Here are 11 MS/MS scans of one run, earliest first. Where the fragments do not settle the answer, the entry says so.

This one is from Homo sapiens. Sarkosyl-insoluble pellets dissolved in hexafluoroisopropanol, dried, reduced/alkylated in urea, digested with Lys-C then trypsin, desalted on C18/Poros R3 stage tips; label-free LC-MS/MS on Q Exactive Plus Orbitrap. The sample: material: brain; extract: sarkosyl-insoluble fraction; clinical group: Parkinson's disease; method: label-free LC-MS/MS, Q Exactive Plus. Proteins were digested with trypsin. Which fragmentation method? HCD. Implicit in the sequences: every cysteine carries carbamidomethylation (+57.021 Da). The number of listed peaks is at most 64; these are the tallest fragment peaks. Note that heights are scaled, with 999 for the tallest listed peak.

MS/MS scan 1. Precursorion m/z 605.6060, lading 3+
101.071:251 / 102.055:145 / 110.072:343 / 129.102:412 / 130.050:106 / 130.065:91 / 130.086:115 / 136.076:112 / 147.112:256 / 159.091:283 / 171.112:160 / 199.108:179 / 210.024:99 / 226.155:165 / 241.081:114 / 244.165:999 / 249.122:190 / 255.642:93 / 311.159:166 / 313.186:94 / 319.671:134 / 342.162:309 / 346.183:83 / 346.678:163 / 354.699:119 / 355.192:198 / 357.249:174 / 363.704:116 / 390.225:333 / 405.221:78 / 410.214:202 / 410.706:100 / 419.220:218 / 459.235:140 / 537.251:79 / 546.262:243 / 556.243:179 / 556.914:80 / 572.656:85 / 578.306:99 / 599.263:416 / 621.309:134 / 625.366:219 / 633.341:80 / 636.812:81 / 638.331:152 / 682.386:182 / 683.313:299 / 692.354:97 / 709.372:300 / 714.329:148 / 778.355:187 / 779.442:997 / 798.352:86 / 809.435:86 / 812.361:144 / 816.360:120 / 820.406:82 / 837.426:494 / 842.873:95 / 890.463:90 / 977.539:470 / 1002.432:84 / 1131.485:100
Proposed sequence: EEQARMAWEHGRGEQ isolated at M+1
Confidence in the match: firm
Competing matches: -
Peak assignments: 546.262 [y5], 683.313 [y6], 342.162 [y6^2], 812.361 [y7], 714.329 [y12^2], 778.355 [y13^2], 842.873 [y14^2], 816.360 [b7], 1002.432 [b8], 1131.485 [b9], 130.050 [y1-NH3], 241.081 [b2-H2O], 798.352 [b7-H2O], 102.055 [a1], 599.263 [precursor-H2O^3], 101.071 [immonium Q], 110.072 [immonium H], 159.091 [immonium W]

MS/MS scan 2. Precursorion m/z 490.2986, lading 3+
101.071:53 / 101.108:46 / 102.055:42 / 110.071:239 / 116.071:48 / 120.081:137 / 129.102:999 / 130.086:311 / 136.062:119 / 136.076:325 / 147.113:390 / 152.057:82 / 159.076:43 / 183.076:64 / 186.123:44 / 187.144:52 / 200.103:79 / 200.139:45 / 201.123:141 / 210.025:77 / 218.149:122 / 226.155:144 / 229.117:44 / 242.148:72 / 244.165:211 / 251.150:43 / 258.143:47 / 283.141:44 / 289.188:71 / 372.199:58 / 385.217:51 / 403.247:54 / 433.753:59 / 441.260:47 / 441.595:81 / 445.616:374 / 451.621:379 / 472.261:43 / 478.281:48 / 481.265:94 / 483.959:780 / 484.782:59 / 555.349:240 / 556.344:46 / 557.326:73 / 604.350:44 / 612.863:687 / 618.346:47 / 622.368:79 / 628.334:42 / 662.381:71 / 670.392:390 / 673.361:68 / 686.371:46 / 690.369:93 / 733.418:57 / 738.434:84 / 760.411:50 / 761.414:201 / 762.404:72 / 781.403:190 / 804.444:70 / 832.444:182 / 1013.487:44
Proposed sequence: DLRLVTNRAGKPK isolated at M+1
Confidence in the match: fair
Competing matches: -
Peak assignments: 147.113 [y1], 244.165 [y2], 451.621 [y12^3], 229.117 [b2], 385.217 [b3], 484.782 [b8^2], 612.863 [b11^2], 129.102 [y1-H2O], 130.086 [y1-NH3], 226.155 [y2-H2O], 242.148 [y5-NH3^2], 604.350 [b11-NH3^2], 201.123 [a2], 483.959 [precursor-H2O^3], 372.199 [internal-TNR], 101.108 [immonium K]

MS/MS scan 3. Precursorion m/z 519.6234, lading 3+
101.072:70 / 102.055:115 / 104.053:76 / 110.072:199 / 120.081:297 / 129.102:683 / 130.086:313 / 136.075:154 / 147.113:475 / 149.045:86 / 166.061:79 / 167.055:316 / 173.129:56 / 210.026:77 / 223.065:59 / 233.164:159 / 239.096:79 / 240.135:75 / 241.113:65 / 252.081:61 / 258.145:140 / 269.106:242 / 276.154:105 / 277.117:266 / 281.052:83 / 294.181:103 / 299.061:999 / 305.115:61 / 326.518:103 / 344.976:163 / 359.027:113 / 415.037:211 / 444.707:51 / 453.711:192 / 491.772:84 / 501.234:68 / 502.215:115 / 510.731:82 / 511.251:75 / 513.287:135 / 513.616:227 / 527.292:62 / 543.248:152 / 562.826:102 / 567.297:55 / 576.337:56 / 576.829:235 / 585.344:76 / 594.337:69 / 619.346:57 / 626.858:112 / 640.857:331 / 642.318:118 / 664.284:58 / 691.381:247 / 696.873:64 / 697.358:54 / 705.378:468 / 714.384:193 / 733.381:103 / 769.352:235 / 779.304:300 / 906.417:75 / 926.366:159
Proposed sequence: RQEEVLARAVQEK isolated at M+1
Confidence in the match: firm
Competing matches: -
Peak assignments: 147.113 [y1], 276.154 [y2], 543.248 [b4], 642.318 [b5], 491.772 [b8^2], 527.292 [b9^2], 576.829 [b10^2], 640.857 [b11^2], 705.378 [b12^2], 129.102 [y1-H2O], 130.086 [y1-NH3], 258.145 [y2-H2O], 562.826 [y10-H2O^2], 691.381 [y12-H2O^2], 696.873 [b12-NH3^2], 513.287 [precursor-H2O^3], 513.616 [precursor-NH3^3], 101.072 [immonium Q], 102.055 [immonium E]

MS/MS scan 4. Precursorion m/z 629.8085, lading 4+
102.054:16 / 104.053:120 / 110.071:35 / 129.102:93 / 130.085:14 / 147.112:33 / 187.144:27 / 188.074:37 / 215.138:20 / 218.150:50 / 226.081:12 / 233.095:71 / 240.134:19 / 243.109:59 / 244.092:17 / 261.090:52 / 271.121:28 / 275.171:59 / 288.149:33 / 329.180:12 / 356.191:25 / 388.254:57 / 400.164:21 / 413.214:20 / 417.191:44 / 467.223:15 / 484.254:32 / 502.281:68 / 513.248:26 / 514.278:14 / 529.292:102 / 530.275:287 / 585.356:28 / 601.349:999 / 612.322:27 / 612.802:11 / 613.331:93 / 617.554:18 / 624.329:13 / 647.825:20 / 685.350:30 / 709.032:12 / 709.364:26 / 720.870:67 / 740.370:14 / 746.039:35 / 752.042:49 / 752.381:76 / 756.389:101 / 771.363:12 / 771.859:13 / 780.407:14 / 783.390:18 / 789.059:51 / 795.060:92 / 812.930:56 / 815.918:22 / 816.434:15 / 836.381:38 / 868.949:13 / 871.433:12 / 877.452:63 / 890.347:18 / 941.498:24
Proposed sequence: MEENEKELAACQLRISQHEAK isolated at M+2
Confidence in the match: firm
Competing matches: -
Peak assignments: 147.112 [y1], 218.150 [y2], 484.254 [y4], 685.350 [y11^2], 720.870 [y12^2], 756.389 [y13^2], 812.930 [y14^2], 877.452 [y15^2], 941.498 [y16^2], 709.032 [y18^3], 752.042 [y19^3], 795.060 [y20^3], 261.090 [b2], 890.347 [b7], 129.102 [y1-H2O], 130.085 [y1-NH3], 329.180 [y3-H2O], 467.223 [y4-NH3], 233.095 [a2], 102.054 [immonium E], 104.053 [immonium M], 110.071 [immonium H], 709.364 [y18^3+i], 752.381 [y19^3+i]

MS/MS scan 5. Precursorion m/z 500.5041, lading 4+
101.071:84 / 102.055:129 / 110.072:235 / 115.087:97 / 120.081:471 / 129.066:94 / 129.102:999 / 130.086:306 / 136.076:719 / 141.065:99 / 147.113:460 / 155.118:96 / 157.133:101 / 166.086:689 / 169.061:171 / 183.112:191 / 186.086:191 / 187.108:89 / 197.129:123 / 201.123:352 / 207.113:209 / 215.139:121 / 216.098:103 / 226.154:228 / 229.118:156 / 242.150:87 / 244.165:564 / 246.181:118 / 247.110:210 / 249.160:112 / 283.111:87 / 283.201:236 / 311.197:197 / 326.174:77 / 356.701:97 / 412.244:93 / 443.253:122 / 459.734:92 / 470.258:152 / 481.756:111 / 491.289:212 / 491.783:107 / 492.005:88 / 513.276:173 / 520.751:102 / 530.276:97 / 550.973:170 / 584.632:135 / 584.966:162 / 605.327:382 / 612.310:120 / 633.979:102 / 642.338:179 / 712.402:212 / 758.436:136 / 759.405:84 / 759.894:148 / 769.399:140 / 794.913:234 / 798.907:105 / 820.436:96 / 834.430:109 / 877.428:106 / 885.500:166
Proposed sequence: VM[Oxidation]YAFCRVKDPNSGLPK isolated at M+1
Confidence in the match: good
Competing matches: -
Peak assignments: 147.113 [y1], 244.165 [y2], 712.402 [y7], 356.701 [y7^2], 759.405 [y13^2], 794.913 [y14^2], 530.276 [y14^3], 584.632 [y15^3], 247.110 [b2], 129.102 [y1-H2O], 130.086 [y1-NH3], 226.154 [y2-H2O], 242.150 [y5-H2O^2], 183.112 [b2-CH4SO], 120.081 [immonium F], 136.076 [immonium Y], 584.966 [y15^3+i]

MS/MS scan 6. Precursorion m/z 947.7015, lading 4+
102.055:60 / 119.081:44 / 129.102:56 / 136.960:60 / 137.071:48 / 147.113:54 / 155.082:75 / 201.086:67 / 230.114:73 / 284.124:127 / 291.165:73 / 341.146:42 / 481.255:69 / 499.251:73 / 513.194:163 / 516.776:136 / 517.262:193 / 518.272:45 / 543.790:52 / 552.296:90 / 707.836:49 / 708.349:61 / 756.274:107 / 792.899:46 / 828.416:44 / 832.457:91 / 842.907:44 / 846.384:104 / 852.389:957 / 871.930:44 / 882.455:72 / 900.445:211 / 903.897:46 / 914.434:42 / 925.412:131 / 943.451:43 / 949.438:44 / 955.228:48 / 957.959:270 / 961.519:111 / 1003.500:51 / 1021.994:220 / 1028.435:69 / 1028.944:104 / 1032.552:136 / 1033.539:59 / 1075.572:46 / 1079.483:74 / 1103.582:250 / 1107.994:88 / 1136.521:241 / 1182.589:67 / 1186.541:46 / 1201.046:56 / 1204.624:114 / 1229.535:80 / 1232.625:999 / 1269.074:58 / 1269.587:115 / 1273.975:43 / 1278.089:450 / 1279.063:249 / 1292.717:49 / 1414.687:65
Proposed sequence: TQSFRIVEAAEPGEGGDGADGSAAVGPGRETQATPESGK isolated at M+1
Confidence in the match: firm
Competing matches: -
Peak assignments: 147.113 [y1], 291.165 [y3], 517.262 [y5], 1414.687 [y14], 707.836 [y14^2], 792.899 [y16^2], 828.416 [y17^2], 871.930 [y18^2], 900.445 [y19^2], 957.959 [y20^2], 1021.994 [y22^2], 1079.483 [y23^2], 1107.994 [y24^2], 1136.521 [y25^2], 1201.046 [y26^2], 1229.535 [y27^2], 1278.089 [y28^2], 852.389 [y28^3], 1186.541 [y37^3], 230.114 [b2], 832.457 [b7], 961.519 [b8], 481.255 [b8^2], 1032.552 [b9], 516.776 [b9^2], 1103.582 [b10], 552.296 [b10^2], 1232.625 [b11], 129.102 [y1-H2O], 499.251 [y5-H2O], 949.438 [y20-NH3^2], 1269.074 [y28-H2O^2], 1269.587 [y28-NH3^2], 543.790 [b10-NH3^2], 1204.624 [a11], 155.082 [internal-PG], 201.086 [internal-EA], 284.124 [internal-EPG], 341.146 [internal-PGEG], 513.194 [internal-PGEGGD], 102.055 [immonium E]

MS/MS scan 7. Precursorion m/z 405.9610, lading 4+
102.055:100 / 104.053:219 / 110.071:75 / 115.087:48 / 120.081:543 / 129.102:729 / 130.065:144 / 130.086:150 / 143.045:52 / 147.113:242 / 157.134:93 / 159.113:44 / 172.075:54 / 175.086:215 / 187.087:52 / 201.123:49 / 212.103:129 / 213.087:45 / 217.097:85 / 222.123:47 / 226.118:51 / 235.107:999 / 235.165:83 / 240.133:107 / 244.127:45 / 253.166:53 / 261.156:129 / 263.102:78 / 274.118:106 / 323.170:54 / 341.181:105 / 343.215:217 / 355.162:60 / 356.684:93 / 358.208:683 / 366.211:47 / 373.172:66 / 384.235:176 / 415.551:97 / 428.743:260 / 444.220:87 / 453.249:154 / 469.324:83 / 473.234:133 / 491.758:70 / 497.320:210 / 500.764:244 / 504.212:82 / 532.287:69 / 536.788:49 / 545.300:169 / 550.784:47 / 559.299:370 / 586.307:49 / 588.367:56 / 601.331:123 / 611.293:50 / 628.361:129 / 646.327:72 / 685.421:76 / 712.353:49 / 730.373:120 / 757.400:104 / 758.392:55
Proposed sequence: DFIRNLMEKDPNK isolated at M+1
Confidence in the match: firm
Competing matches: -
Peak assignments: 147.113 [y1], 261.156 [y2], 358.208 [y3], 473.234 [y4], 601.331 [y5], 730.373 [y6], 244.127 [y6^3], 415.551 [y10^3], 453.249 [y11^3], 263.102 [b2], 532.287 [b4], 646.327 [b5], 129.102 [y1-H2O], 130.086 [y1-NH3], 341.181 [y3-NH3], 356.684 [y6-H2O^2], 235.107 [a2], 212.103 [internal-PN], 213.087 [internal-DP], 355.162 [internal-EKD-H2O], 373.172 [internal-EKD], 384.235 [internal-IRN], 497.320 [internal-IRNL], 504.212 [internal-MEKD], 102.055 [immonium E], 104.053 [immonium M], 120.081 [immonium F]

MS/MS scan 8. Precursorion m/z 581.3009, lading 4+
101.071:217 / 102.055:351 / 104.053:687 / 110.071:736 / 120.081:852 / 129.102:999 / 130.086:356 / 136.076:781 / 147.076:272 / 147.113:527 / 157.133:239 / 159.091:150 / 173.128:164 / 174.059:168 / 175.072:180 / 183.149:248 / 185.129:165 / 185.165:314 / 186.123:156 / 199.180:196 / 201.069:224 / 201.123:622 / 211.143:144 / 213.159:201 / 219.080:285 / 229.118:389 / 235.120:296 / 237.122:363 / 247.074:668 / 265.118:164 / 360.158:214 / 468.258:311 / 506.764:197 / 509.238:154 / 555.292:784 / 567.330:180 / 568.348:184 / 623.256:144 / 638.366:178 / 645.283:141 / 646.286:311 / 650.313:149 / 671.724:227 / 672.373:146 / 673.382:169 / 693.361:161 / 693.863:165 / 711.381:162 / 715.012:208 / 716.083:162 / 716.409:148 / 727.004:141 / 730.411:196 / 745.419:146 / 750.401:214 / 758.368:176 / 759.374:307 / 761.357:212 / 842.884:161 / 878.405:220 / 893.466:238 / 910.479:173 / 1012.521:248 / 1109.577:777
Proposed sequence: MDLVTYFGKRPPGVLHCTTK isolated at M+2
Confidence in the match: good
Competing matches: -
Peak assignments: 147.113 [y1], 509.238 [y4], 759.374 [y6], 1012.521 [y9], 506.764 [y9^2], 1109.577 [y10], 555.292 [y10^2], 247.074 [b2], 360.158 [b3], 129.102 [y1-H2O], 130.086 [y1-NH3], 219.080 [a2], 173.128 [internal-VT-CO], 185.165 [internal-LV-CO], 186.123 [internal-GK], 201.123 [internal-VT], 213.159 [internal-LV], 229.118 [internal-DL], 237.122 [internal-TY-CO], 265.118 [internal-TY], 104.053 [immonium M], 110.071 [immonium H], 120.081 [immonium F], 136.076 [immonium Y]

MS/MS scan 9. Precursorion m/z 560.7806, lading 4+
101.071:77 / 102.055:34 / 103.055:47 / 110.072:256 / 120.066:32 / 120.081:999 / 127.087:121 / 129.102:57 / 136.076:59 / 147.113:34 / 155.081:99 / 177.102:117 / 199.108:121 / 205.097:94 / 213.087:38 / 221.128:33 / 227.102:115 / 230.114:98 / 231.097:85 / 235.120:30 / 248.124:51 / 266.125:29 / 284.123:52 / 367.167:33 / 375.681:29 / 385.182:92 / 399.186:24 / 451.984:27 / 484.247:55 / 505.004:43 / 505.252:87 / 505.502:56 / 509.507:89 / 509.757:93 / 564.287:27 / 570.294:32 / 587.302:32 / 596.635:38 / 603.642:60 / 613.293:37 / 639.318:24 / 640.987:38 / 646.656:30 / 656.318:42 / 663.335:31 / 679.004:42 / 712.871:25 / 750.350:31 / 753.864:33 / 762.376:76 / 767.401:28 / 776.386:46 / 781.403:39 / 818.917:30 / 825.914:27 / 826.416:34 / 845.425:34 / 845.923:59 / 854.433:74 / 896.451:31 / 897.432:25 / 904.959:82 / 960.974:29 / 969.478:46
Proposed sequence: FGPETAIPRELMFHEVHQT isolated at M+1
Confidence in the match: firm
Competing matches: -
Peak assignments: 120.066 [y1], 248.124 [y2], 385.182 [y3], 484.247 [y4], 613.293 [y5], 750.350 [y6], 375.681 [y6^2], 762.376 [y12^2], 818.917 [y13^2], 854.433 [y14^2], 904.959 [y15^2], 603.642 [y15^3], 969.478 [y16^2], 646.656 [y16^3], 679.004 [y17^3], 509.507 [y17^4], 205.097 [b2], 102.055 [y1-H2O], 230.114 [y2-H2O], 231.097 [y2-NH3], 367.167 [y3-H2O], 753.864 [y12-NH3^2], 845.425 [y14-H2O^2], 845.923 [y14-NH3^2], 896.451 [y15-NH3^2], 960.974 [y16-NH3^2], 663.335 [b12-NH3^2], 177.102 [a2], 127.087 [internal-GP-CO], 155.081 [internal-GP], 199.108 [internal-PE-CO], 227.102 [internal-PE], 266.125 [internal-HQ], 284.123 [internal-GPE], 399.186 [internal-PETA], 101.071 [immonium Q], 110.072 [immonium H], 120.081 [immonium F], 509.757 [y17^4+i]

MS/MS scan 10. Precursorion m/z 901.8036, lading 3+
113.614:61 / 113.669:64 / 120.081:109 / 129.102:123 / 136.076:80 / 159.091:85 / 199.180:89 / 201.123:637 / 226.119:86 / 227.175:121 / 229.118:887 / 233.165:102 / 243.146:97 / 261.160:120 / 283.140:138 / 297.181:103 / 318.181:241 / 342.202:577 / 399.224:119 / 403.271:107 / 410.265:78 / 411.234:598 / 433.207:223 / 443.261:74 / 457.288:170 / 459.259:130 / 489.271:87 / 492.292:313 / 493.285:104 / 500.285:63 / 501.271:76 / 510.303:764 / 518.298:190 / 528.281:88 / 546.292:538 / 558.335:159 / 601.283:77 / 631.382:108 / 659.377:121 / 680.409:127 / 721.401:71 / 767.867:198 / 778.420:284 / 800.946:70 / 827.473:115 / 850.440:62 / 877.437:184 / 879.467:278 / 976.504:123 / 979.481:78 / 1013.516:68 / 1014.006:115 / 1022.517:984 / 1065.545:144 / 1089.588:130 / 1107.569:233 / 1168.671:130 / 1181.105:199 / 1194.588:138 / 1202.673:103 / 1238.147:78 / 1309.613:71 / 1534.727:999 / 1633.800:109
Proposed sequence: DILFGIPANKVPQDEWTGYTPRGK isolated at M+1
Confidence in the match: firm
Competing matches: -
Peak assignments: 457.288 [y4], 558.335 [y5], 721.401 [y6], 778.420 [y7], 879.467 [y8], 1065.545 [y9], 1194.588 [y10], 1309.613 [y11], 1534.727 [y13], 767.867 [y13^2], 1633.800 [y14], 1022.517 [y18^2], 1107.569 [y20^2], 1181.105 [y21^2], 229.118 [b2], 342.202 [b3], 489.271 [b4], 546.292 [b5], 659.377 [b6], 827.473 [b8], 1168.671 [b11], 129.102 [y1-H2O], 1013.516 [y18-H2O^2], 1014.006 [y18-NH3^2], 528.281 [b5-H2O], 201.123 [a2], 518.298 [a5], 631.382 [a6], 199.180 [internal-IL-CO], 226.119 [internal-PQ], 227.175 [internal-IL], 233.165 [internal-LF-CO], 243.146 [internal-NK], 261.160 [internal-LF], 283.140 [internal-PAN], 318.181 [internal-LFG], 411.234 [internal-PANK], 510.303 [internal-PANKV], 120.081 [immonium F], 136.076 [immonium Y], 159.091 [immonium W]

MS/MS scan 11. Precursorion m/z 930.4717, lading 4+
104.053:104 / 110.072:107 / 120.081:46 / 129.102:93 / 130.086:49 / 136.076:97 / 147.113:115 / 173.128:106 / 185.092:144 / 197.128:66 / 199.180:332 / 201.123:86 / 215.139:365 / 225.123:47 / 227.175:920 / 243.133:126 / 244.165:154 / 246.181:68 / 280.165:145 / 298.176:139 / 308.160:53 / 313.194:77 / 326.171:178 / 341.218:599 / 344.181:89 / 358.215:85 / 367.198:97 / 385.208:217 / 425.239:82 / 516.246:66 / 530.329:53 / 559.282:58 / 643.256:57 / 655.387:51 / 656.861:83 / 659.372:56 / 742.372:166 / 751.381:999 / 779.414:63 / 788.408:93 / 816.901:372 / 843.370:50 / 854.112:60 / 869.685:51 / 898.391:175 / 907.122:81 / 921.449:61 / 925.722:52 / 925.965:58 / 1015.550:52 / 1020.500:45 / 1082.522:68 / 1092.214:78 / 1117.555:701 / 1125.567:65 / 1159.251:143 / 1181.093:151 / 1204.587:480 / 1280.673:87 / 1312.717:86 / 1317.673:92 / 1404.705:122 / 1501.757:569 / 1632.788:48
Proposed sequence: EITVEDSFVHPANEMRIGELHPSLAETPLYPPK isolated at M+2
Confidence in the match: good
Competing matches: -
Peak assignments: 147.113 [y1], 244.165 [y2], 341.218 [y3], 1015.550 [y9], 1312.717 [y12], 656.861 [y12^2], 1280.673 [y23^2], 854.112 [y23^3], 1092.214 [y29^3], 243.133 [b2], 344.181 [b3], 129.102 [y1-H2O], 130.086 [y1-NH3], 225.123 [b2-H2O], 326.171 [b3-H2O], 425.239 [b4-H2O], 215.139 [a2], 925.722 [precursor-NH3^4], 280.165 [internal-PSL-H2O], 298.176 [internal-PSL], 104.053 [immonium M], 110.072 [immonium H], 120.081 [immonium F], 136.076 [immonium Y], 925.965 [precursor-NH3^4+i]